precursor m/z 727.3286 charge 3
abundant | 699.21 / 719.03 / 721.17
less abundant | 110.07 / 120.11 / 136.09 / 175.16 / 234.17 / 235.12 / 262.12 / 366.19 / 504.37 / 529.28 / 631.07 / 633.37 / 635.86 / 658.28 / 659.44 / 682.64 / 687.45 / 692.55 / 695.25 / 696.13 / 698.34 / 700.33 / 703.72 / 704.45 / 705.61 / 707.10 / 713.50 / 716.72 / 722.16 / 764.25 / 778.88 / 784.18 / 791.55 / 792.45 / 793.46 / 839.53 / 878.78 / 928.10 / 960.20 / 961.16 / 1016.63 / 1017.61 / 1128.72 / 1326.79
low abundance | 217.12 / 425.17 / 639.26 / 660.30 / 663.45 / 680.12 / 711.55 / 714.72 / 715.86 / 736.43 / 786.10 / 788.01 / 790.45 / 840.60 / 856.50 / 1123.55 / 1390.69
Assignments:
- imm. H, 110.07
- imm. F, 120.11
- imm. Y, 136.09
- y1, 175.16
- a2, 234.17
- b2, 262.12
- b3, 425.17
- y4, 504.37
- b9²⁺, 529.28
- y5, 633.37
- y12-NH3²⁺, 639.26
- y13²⁺, 696.13
- y6, 704.45
- y6 13C, 705.61
- precursor-H2O³⁺, 721.17
- b6, 790.45
- y7, 791.55
- y7 13C, 792.45
- y16²⁺, 878.78
- y17²⁺, 960.20
- y10, 1123.55
- b10, 1128.72
- y13, 1390.69
Plausible peptides: {"NFYVEHPAVANM(ox)SAEEAER": "99%"}
Share of listed intensity explained: 44%; Backbone bonds with an ion: 10 of 18; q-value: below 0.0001

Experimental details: Sample origin: Toxoplasma gondii. The enzyme used for digestion was trypsin. Spectra from Orbitrap Eclipse. Low-resolution MS/MS; allow 0.5 m/z on fragment masses.